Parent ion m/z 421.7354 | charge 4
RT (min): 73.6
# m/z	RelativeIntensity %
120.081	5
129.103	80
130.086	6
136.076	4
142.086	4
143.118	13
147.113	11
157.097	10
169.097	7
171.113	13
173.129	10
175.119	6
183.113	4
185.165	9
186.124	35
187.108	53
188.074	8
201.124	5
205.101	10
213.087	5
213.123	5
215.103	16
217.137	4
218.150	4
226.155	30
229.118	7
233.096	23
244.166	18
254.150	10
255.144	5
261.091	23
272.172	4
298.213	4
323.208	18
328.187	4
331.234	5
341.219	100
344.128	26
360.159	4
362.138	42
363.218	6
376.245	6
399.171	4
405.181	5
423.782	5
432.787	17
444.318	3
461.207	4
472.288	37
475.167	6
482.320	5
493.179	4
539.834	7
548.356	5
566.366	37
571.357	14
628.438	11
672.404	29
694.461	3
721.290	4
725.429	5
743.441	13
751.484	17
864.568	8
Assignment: unassigned
Precursor neutral mass: 1682.912 Da

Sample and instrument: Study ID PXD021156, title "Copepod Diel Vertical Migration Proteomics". Recorded for this sample: organism: Pleuromamma xiphias; material: whole body (single copepod); setting: open ocean, subtropical Atlantic, plankton tow. The proteins had been digested by trypsin. Measured on Q Exactive (HCD).